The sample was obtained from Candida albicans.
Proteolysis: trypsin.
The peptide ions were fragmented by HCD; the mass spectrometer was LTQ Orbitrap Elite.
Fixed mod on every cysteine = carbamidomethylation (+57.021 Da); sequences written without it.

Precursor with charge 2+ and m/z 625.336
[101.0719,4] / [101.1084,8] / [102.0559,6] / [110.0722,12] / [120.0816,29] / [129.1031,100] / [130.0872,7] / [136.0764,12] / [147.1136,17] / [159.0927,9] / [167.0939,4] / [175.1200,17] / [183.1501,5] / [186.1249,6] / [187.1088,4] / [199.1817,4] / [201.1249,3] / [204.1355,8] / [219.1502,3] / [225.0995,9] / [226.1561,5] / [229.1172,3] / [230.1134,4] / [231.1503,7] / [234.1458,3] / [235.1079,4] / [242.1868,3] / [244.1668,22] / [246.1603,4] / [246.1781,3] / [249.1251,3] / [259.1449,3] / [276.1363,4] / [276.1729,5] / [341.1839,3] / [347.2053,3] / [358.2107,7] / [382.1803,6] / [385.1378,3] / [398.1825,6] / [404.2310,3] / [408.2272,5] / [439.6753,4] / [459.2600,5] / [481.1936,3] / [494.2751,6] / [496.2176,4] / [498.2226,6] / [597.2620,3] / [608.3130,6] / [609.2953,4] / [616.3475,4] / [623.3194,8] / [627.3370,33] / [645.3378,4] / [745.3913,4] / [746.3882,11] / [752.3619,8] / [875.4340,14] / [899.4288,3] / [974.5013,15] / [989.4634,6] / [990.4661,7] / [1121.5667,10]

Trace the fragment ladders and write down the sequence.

In neutral form, the 2+ precursor at m/z 625.336 has a mass of 1248.657 Da.

We read the y series from the C-terminus, starting from water plus a proton (19.018):
y1 147.1136: +128.0958 = K
y2 244.1668: +97.0532 = P
y3 358.2107: +114.0439 = N
y4 459.2600: +101.0493 = T
y5 645.3378: +186.0778 = W
y6 746.3882: +101.0504 = T
y7 875.4340: +129.0458 = E
y8 974.5013: +99.0673 = V
y9 1121.5667: +147.0654 = F
MH+ - last y ion: 128.10 = K

The match is the peptide KFVETWTNPK. Its calculated mass is 1248.650 Da.

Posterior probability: 0.99
Peak labels: 101.1084 a1, 102.0559 imm. E, 120.0816 imm. F, 129.1031 y1-H2O, 130.0872 y1-NH3, 147.1136 y1, 159.0927 imm. W, 226.1561 y2-H2O, 244.1668 y2, 259.1449 b2-NH3, 276.1729 b2, 341.1839 y3-NH3, 358.2107 y3, 459.2600 y4, 645.3378 y5, 746.3882 y6, 875.4340 y7, 974.5013 y8, 1121.5667 y9